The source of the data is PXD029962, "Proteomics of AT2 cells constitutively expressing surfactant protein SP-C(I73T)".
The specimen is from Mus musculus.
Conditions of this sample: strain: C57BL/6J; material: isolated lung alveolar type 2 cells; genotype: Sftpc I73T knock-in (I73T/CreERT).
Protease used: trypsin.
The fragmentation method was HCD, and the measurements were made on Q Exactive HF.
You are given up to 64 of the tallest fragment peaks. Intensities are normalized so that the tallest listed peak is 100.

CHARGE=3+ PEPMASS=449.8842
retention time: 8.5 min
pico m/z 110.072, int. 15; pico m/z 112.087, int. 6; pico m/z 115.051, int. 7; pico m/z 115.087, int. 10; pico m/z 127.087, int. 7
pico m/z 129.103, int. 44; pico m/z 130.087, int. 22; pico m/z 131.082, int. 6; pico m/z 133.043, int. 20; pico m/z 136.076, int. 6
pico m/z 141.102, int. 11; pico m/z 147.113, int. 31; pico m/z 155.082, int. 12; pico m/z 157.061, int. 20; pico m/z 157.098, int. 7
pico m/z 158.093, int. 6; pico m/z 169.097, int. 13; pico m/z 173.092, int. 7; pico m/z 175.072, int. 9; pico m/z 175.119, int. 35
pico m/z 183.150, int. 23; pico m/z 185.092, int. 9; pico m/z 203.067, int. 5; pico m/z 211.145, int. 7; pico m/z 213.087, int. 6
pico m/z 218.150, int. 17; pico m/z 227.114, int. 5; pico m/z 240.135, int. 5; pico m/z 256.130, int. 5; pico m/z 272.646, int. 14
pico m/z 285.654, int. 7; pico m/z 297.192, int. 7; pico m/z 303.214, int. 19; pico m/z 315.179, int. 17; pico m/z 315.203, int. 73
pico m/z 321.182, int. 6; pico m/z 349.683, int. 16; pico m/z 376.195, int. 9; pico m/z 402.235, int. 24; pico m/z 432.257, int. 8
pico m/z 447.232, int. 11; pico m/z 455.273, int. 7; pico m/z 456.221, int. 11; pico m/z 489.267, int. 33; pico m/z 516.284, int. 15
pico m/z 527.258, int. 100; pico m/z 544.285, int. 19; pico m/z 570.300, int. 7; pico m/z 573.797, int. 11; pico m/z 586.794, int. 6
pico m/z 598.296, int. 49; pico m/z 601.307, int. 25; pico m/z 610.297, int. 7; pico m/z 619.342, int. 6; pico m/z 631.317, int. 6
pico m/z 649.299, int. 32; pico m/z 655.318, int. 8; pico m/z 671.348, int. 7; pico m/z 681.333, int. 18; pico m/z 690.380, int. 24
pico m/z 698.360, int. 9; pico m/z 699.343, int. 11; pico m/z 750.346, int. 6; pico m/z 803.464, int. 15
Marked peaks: Imm-R-NH3 (112.09); y1-H2O (129.10); y1-NH3 (130.09); a2 (131.08); Imm-C(cam) (133.04); int(PA-CO) (141.10); y1 (147.11); int(AT-H2O) (155.08); int(SS-H2O) (157.06); int(SP-CO) (157.10); b3++ (158.09); int(PA) (169.10); int(AT) (173.09); int(SS) (175.07); int(SP) (185.09); int(PD) (213.09); y2 (218.15); int(SPA) (256.13); y3-H2O (297.19); b3 (315.18); y3 (315.20); y4 (402.24); int(SRPD) (456.22); y5 (489.27); b5 (527.26); a6 (570.30); b6 (598.30); y6 (649.30); a7 (671.35); b7-H2O (681.33); b7 (699.34); y7 (750.35)
Candidates, best first: {"ASRPDATC[+57.0215]SSPAK": "almost certain"}
Mods: carbamidomethylation on C8
Theoretical neutral mass: 1346.6249 Da
Precursor error: +4.4 ppm
Bonds covered: 9 of 12